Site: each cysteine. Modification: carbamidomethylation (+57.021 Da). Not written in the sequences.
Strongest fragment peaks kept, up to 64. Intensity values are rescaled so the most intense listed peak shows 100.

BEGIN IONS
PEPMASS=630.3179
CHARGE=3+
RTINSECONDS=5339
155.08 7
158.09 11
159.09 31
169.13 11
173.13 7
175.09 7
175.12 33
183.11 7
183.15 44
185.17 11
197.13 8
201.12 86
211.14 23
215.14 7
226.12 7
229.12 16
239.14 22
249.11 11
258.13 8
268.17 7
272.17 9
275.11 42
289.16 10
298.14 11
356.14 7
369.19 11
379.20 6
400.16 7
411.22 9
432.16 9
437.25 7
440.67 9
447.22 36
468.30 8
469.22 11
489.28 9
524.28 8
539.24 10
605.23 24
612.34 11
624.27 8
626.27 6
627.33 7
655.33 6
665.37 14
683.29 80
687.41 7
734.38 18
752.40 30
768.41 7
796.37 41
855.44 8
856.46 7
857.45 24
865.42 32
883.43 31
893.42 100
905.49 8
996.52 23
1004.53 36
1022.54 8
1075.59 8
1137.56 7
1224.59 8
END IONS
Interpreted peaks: [(379.20, "y_3"), (539.24, "y_4"), (626.27, "y_5"), (683.29, "y_6"), (796.37, "y_7"), (893.42, "y_8"), (447.22, "y_8(2+)"), (1137.56, "y_10"), (1224.59, "y_11"), (229.12, "b_2"), (665.37, "b_6"), (752.40, "b_7"), (883.43, "b_8"), (996.52, "b_9"), (298.14, "b_3-H2O"), (411.22, "b_4-H2O"), (734.38, "b_7-H2O"), (865.42, "b_8-H2O"), (201.12, "a_2"), (855.44, "a_8"), (183.15, "int. IP-CO"), (211.14, "int. IP"), (268.17, "int. PLG"), (356.14, "int. HSM"), (437.25, "int. SLVH"), (469.22, "int. HSMI")]
Leading candidate: DLSLVHSMIPLGSCTMK
Certainty: 0.99
Error: +3.3 ppm
Share of listed intensity explained: 59%
Cleavages seen: 10 of 16
From protein: Glycine cleavage system P protein (CHLRE_12g534800v5, A8IVM9)
Protein positions: 566-582
Precursor neutral mass: 1887.932 Da

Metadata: The analysed material came from Chlamydomonas reinhardtii. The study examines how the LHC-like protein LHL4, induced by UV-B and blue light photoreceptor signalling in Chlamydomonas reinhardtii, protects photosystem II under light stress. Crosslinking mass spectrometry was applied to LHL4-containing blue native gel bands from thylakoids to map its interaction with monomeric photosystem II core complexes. Mildly lysed cells crosslinked with DMTMM, thylakoids purified and separated by BN-PAGE; LHL4 bands excised, re-crosslinked, in-gel digested; 180 min LC gradient, Orbitrap Exploris 480, stepped HCD, charge 3-8. The protease used was trypsin. Measured on Orbitrap Exploris 480.